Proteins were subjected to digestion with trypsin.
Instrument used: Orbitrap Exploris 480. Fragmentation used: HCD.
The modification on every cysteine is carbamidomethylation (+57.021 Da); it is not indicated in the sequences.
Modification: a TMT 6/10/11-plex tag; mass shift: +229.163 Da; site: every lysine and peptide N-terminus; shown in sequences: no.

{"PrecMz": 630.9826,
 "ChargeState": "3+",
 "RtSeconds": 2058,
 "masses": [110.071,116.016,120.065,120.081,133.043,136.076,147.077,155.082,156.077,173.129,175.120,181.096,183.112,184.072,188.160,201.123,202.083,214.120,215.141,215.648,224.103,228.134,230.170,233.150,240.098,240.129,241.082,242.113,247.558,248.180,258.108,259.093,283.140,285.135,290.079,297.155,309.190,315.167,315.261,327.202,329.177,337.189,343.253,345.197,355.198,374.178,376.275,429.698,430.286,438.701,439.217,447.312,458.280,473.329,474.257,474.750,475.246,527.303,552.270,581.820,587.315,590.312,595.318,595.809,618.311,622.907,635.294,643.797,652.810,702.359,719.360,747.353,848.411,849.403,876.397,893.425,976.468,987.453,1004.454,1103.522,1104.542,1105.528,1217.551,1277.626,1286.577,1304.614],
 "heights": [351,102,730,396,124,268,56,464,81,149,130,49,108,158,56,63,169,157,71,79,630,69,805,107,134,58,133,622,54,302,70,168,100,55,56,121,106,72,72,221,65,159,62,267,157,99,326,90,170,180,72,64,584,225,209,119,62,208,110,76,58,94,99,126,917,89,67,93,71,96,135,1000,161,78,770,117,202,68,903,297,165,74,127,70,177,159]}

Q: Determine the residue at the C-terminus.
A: The residue is threonine (T).

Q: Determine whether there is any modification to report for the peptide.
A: No modifications to list.

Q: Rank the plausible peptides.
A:
1. DICEEQVNSLPGSIT, probability 99%

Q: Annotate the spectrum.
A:
b4+ 747.353
b3+ 618.311
b6+ 1004.454
tag ion 230.170
b5+ 876.397
y1+ 120.065
int(PGS-H2O) 224.103
int(PGS) 242.113
b2+ 458.280
b7+ 1103.522
b1+ 345.197
y5+ 474.257
b9-H2O+ 1286.577
a2+ 430.286
int(SLPG) 355.198
a4+ 719.360
Imm-C(cam) 133.043
int(NSL-H2O) 297.155
y2+ 233.150
a3+ 590.312
int(NSL) 315.167
y2-H2O+ 215.141